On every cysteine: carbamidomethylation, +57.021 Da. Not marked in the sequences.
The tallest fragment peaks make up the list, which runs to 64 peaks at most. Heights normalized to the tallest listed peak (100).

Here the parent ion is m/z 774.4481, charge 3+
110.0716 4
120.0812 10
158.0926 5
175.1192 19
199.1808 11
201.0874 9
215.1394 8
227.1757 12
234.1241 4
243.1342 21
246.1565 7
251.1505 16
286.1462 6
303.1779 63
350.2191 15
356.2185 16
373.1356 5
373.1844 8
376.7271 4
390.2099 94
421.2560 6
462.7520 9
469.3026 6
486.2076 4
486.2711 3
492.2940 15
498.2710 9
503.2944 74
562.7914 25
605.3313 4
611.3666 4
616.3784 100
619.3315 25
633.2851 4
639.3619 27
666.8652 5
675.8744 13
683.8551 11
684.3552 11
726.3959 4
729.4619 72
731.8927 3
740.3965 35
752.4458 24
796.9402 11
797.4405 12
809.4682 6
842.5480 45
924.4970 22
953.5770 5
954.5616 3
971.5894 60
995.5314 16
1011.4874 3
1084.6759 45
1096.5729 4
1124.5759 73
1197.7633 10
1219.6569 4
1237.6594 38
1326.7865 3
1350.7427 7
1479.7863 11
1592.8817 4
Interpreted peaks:
ion	m/z
imm. H	110.0716
imm. F	120.0812
y1-17	158.0926
y1	175.1192
internal II-28	199.1808
internal AE	201.0874
internal EI-28	215.1394
internal II	227.1757
internal EI	243.1342
y2	246.1565
b2	251.1505
y3	303.1779
b3	350.2191
internal EII	356.2185
internal GDAE	373.1356
y4-17	373.1844
b7^2+	376.7271
y4	390.2099
b4	421.2560
b9^2+	462.7520
internal IIEL	469.3026
y5-17	486.2711
b5	492.2940
b10^2+	498.2710
y5	503.2944
b11^2+	562.7914
a6	611.3666
y6	616.3784
b12^2+	619.3315
b6	639.3619
b13-18^2+	666.8652
b13^2+	675.8744
y7	729.4619
b14^2+	740.3965
b7	752.4458
b15^2+	796.9402
b15^2+ isotope	797.4405
b8	809.4682
y8	842.5480
b9	924.4970
y9-18	953.5770
y9-17	954.5616
y9	971.5894
b10	995.5314
y10	1084.6759
a11	1096.5729
b11	1124.5759
y11	1197.7633
b12-18	1219.6569
b12	1237.6594
b13	1350.7427
b14	1479.7863
b15	1592.8817
Assignment: LHVAAFLGDAEIIELLILSGAR [0.99]
Calculated mass: 2320.3155 Da | Bonds covered: 20 of 21 | Source protein: Serine/threonine-protein phosphatase 6 regulatory ankyrin repeat subunit B (ANKRD44, Q8N8A2) | Protein positions: 45-66 | Neutral mass: 2320.322 Da | Order not fixed by the main ion series: L1-H2

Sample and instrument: Sample species: Homo sapiens. Fragmentation | HCD.